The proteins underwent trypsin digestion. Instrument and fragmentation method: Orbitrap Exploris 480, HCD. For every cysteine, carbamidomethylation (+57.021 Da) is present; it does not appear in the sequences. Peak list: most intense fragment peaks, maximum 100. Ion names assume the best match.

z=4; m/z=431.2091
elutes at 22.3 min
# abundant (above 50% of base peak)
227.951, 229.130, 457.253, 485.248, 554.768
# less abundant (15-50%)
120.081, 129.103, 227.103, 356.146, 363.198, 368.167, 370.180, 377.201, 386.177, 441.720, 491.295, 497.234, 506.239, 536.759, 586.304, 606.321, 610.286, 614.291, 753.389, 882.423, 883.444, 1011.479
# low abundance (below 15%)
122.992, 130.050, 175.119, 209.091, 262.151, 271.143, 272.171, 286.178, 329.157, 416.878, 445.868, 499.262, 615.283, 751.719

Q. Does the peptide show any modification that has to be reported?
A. The answer is no.

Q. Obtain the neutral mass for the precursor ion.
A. Take the m/z, subtract 1.00728, multiply what remains by 4, and you get 1720.807 Da.

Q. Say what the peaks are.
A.
175.119  y1 +R
262.151  y2 +S
363.198  y3 +T
491.295  y4 +K
606.321  y5 +D
753.389  y6 +F
377.201  y6^2+
441.720  y7^2+ +E
1011.479  y8 +E
506.239  y8^2+
554.768  y9^2+ +P
370.180  y9^3+
329.157  b3 +DGR
386.177  b4 +G
485.248  b5 +V
614.291  b6 +E
497.234  y8-H2O^2+
610.286  y10-H2O^2+
368.167  b4-H2O
457.253  a5
209.091  EP-H2O internal
227.103  EP internal
356.146  EPE internal
120.081  imm(F)

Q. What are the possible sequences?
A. DGRGVEPEEFDKTSR (very strong, 99%)